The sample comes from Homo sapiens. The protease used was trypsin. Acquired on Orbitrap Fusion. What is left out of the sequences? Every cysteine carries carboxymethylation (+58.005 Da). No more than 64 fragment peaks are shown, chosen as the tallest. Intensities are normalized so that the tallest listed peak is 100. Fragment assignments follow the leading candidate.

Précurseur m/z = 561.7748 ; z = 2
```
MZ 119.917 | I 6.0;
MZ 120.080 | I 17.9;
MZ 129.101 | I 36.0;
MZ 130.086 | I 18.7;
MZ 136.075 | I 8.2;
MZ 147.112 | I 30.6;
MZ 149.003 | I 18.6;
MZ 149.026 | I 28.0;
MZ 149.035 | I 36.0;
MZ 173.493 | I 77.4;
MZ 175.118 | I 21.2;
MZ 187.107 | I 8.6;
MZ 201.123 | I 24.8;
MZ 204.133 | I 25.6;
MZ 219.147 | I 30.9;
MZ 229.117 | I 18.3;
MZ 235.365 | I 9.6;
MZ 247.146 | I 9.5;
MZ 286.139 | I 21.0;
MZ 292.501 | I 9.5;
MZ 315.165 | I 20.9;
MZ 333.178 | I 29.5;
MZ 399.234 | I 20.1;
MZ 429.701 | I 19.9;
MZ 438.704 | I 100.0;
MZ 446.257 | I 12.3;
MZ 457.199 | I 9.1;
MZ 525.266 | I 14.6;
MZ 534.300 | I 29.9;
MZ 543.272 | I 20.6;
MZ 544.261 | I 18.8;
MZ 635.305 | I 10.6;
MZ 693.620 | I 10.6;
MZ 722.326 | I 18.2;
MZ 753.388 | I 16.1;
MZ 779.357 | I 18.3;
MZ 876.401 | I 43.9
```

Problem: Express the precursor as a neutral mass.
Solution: The value is 1121.535 Da, the product of (m/z − 1.00728) and 2.

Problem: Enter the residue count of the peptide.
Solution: Length: 11 residues.

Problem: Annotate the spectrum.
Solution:
438.704	y9++
876.401	y9
129.101	y1-H2O
219.147	a2
147.112	y1
333.178	y3
204.133	y2
315.165	y3-H2O
429.701	y9-H2O++
130.086	y1-NH3
779.357	y8
722.326	y7
120.080	immonium F
635.305	y6
247.146	b2
457.199	int PGSSQ
187.107	y2-NH3

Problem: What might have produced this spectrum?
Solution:
* FVPGSSQSEGK - 99%

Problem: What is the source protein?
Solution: Leucine zipper protein 1 (LUZP1, Q86V48), residues 455 to 465.

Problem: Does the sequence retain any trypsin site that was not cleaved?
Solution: Zero missed sites.

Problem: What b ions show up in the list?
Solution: b2.

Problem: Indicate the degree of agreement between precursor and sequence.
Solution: The error is -0.2 ppm relative to the theoretical m/z of 561.7749.